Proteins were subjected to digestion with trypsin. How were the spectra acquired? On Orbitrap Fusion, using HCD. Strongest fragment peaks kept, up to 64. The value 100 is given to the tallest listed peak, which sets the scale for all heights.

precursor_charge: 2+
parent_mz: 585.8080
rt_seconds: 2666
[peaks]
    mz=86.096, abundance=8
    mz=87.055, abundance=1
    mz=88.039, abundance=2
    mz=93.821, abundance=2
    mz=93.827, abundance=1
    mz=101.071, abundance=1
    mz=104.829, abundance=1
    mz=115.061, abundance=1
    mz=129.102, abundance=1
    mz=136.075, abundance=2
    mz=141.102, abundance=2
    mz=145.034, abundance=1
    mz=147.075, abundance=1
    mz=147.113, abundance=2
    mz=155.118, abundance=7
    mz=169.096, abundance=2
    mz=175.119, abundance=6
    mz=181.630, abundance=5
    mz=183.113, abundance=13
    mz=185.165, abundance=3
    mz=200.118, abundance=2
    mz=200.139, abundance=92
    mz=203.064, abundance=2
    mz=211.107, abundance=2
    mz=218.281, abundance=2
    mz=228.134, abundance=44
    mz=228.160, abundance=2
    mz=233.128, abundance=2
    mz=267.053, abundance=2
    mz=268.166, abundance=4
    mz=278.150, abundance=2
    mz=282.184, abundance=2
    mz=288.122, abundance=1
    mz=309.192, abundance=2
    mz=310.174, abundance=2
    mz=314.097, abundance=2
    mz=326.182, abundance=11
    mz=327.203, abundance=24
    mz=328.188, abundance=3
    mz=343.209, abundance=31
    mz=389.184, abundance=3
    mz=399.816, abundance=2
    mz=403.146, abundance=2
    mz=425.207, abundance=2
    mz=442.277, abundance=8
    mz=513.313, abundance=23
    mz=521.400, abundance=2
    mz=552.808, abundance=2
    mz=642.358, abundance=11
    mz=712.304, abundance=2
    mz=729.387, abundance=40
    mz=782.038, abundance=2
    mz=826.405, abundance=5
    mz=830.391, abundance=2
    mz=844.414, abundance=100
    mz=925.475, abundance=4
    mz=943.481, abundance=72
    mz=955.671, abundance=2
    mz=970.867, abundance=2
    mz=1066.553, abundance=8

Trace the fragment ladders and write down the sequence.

With a charge of 2+, the precursor at m/z 585.8080 amounts to 1169.601 Da as a neutral molecule.

y series from the C-terminal end, starting value H2O + H+ (19.018):
y1 175.119: +156.101 = R
y3 343.209: +168.090 = a gap that fits A + P (order open)
y4 442.277: +99.068 = V
y5 513.313: +71.036 = A
y6 642.358: +129.045 = E
y7 729.387: +87.029 = S
y8 844.414: +115.027 = D
y9 943.481: +99.067 = V
Gap from the last y ion to MH+: 227.13 = a gap that fits A + R, or L/I + N, or Q + V (order open)

Reading the b ions from the N-terminus, with a proton (1.007) as the start:
b2 228.134: +227.127 = a gap that fits A + R, or L/I + N, or Q + V (order open)
b3 327.203: +99.069 = V

These singly charged ions give only part of the sequence: <gap 227.127>VDSEAV<gap 168.090>R.

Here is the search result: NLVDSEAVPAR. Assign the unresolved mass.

- NL: calculated 227.127, observed 227.127
- PA: calculated 168.090, observed 168.090
Total: 1169.604 Da calculated, 1169.601 Da from the precursor.

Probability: 99%
Marked peaks: y8 (844.414) | a2 (200.139) | y9 (943.481) | b2 (228.134) | y7 (729.387) | y3 (343.209) | b3 (327.203) | y5 (513.313) | y3-NH3 (326.182) | y6 (642.358) | imm(L/I) (86.096) | y4 (442.277) | y1 (175.119) | y8-H2O (826.405) | AVP internal (268.166) | LVD internal (328.188) | DSEA internal (403.146) | PA internal (169.096) | b4-NH3 (425.207) | PA-CO internal (141.102) | b2-NH3 (211.107) | b3-NH3 (310.174) | b3-H2O (309.192) | DS internal (203.064) | imm(D) (88.039) | a1 (87.055)